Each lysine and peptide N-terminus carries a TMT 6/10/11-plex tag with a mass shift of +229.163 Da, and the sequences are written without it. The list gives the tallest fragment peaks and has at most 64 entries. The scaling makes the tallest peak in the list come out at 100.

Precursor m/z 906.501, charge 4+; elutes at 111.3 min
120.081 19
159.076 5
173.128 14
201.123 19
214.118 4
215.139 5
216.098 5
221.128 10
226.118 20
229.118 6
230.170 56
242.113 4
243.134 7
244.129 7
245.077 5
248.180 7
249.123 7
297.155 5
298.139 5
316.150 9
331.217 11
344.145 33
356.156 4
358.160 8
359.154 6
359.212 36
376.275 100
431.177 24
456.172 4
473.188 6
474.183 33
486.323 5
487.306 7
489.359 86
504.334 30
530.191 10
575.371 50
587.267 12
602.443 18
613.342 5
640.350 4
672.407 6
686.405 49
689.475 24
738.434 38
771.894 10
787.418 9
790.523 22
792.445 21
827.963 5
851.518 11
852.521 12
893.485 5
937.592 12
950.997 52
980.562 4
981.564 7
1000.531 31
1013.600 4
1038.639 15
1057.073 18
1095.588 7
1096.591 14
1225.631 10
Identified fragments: 120.081 imm. F, 159.076 int. TG, 173.128 int. VT-CO, 201.123 int. VT, 214.118 int. NV, 215.139 int. LT, 216.098 int. TN, 221.128 int. TF-CO, 230.170 intact tag, 249.123 int. TF, 331.217 a1, 359.212 b1, 376.275 y1, 486.323 int. QK, 489.359 y2, 530.191 int. PDAMD, 602.443 y3, 640.350 b4, 686.405 b8^2+, 689.475 y4, 787.418 b5, 790.523 y5, 792.445 b10^2+, 827.963 b11^2+, 893.485 b12^2+, 937.592 y6, 950.997 b13^2+, 1000.531 b14^2+, 1038.639 y7, 1057.073 b15^2+
Best match: EPPSFVQKPDAMDVLTGTNVTFTSIIK (prob. 99%)
Modified residues: only the fixed ones
Elemental formula: C156[13C]12H271N34[15N]3O48S
Calculated mass: 3621.9937 Da
Intensity explained: 62%
Cleavages seen: 17 of 26
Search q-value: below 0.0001
Protein match: Titin (TTN, A0A5F5PKC5)
Protein positions: 7632-7658

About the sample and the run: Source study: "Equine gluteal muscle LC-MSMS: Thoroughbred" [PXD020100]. Sample origin: Equus caballus. Conditions of this sample: strain: Thoroughbred; material: gluteus medius muscle; mixed groups: 5 RER-susceptible and 5 control horses in one TMT11 multiplex. Proteins were digested with trypsin. Acquired on Q Exactive HF.